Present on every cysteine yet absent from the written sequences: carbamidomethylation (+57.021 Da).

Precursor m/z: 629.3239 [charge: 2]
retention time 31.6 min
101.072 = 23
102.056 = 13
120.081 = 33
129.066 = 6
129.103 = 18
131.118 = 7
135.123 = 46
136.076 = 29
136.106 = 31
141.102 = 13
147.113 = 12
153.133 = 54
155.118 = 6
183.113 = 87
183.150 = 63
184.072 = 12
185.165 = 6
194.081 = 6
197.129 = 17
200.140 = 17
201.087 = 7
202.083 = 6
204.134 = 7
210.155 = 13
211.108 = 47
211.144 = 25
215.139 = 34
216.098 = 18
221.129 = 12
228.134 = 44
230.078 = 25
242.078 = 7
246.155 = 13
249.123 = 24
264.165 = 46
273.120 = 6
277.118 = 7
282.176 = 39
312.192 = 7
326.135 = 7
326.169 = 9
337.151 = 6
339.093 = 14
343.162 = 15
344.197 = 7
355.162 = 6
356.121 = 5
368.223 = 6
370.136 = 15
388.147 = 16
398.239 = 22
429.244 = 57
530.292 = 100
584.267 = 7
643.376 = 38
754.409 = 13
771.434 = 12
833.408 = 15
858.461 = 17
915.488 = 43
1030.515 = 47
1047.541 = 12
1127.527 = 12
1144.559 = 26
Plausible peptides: {"LNDGSQITFEK[+6.0201]": 0.99}
Chemical formula: C48[13C]6H86N14O20 | Precursor error: -0.9 ppm | From protein: Apoptosis-inducing factor 1, mitochondrial (Aifm1, Q9Z0X1) | Location: 244-254 | Taxon: Mus musculus
Matched peaks:
imm(Q)	101.07
imm(E)	102.06
imm(F)	120.08
y(1)-H2O	135.12
y(1)-NH3	136.11
y(1)	153.13
IT-H2O internal	197.13
a(2)	200.14
ND-CO internal	202.08
b(2)-NH3	211.11
IT internal	215.14
SQ internal	216.10
TF-CO internal	221.13
b(2)	228.13
ND internal	230.08
TF internal	249.12
y(2)-H2O	264.17
GSQ internal	273.12
FE internal	277.12
y(2)	282.18
b(3)-NH3	326.14
b(3)	343.16
DGSQ internal	388.15
y(3)	429.24
y(4)	530.29
y(5)	643.38
y(6)-NH3	754.41
y(6)	771.43
y(7)	858.46
y(8)	915.49
y(9)	1030.52
y(10)-NH3	1127.53
y(10)	1144.56

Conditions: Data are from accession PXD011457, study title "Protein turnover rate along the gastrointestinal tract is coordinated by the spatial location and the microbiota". Sample from Mus musculus. The sample: treatment: germ-free. Digestion protease: trypsin. Fragmentation type: HCD.